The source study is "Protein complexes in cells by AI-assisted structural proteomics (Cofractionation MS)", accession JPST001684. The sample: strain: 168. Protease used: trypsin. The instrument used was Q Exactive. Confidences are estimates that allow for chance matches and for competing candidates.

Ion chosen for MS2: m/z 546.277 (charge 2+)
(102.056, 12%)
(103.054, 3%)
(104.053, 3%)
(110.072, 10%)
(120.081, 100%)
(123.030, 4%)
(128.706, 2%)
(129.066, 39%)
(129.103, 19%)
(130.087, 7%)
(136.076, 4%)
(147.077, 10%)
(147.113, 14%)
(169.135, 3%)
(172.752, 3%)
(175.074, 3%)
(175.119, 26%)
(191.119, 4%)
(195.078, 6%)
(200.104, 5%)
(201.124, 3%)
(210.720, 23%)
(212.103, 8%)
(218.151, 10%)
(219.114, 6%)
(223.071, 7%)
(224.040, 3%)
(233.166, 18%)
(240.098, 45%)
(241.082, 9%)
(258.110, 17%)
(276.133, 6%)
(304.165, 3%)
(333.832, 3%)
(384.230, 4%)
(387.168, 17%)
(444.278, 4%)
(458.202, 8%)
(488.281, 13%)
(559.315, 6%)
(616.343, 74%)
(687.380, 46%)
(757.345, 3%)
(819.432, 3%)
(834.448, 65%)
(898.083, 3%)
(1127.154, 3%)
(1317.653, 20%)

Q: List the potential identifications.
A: EQFAGAALER - high

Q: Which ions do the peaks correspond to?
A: a_1 = 102.06; imm(F) = 120.08; AG internal = 129.07; y_1 = 175.12; FA-CO internal = 191.12; AGA internal = 200.10; FA internal = 219.11; b_2-H2O = 240.10; b_2-NH3 = 241.08; b_2 = 258.11; QF internal = 276.13; y_2 = 304.17; b_3-H2O = 387.17; b_4-H2O = 458.20; y_4 = 488.28; y_5 = 559.32; y_6 = 616.34; y_7 = 687.38; y_8 = 834.45

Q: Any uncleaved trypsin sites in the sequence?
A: No site was missed.

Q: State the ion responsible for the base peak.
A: You are looking at imm(F) at m/z 120.081, which corresponds to the immonium ion of phenylalanine.